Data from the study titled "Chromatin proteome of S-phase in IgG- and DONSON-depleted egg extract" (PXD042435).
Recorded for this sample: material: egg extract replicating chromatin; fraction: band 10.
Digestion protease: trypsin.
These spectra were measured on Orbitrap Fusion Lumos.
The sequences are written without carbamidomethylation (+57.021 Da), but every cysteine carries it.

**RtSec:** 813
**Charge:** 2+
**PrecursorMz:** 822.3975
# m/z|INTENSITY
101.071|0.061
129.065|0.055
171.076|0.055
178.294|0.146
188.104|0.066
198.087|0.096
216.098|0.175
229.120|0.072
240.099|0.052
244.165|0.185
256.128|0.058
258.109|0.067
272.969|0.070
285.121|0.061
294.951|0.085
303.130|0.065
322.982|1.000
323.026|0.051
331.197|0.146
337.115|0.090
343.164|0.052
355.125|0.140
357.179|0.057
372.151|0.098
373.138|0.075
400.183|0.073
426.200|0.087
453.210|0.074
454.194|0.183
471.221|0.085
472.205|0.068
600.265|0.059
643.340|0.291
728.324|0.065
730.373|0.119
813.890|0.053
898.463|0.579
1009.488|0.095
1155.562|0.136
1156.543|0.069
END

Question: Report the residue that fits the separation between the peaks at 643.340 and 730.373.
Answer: It works out to 87.033, which fits serine (S) (residue mass 87.032).

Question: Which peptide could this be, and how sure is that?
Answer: QSSSVEQPASPSQSPK (0.99)

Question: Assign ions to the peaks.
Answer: 101.071 a1, 188.104 a2, 198.087 b2-H2O, 216.098 b2, 229.120 VE internal, 240.099 EQ-H2O internal, 244.165 y2, 256.128 PAS internal, 258.109 EQ internal, 285.121 b3-H2O, 303.130 b3, 331.197 y3, 343.164 ASPS internal, 357.179 VEQ internal, 372.151 b4-H2O, 373.138 b4-NH3, 400.183 SPSQ internal, 426.200 EQPA internal, 471.221 b5-H2O, 472.205 b5-NH3, 600.265 b6-H2O, 643.340 y6, 728.324 b7-H2O, 730.373 y7, 813.890 parent-NH3++, 898.463 y9, 1009.488 y10-NH3, 1155.562 y11

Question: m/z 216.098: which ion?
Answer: m/z 216.098 = b2; the first 2 residues (QS), charge 1+.

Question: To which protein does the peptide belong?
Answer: High mobility group protein HMGI-C isoform X1 (hmga2.S, A0A8J0UXC2), residues 9 to 24 (other genes whose proteins hold it: 2).

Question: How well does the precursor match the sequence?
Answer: The theoretical value, m/z 822.3972, yields a relative error of +0.4 ppm.

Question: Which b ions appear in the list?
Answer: b2 and b3.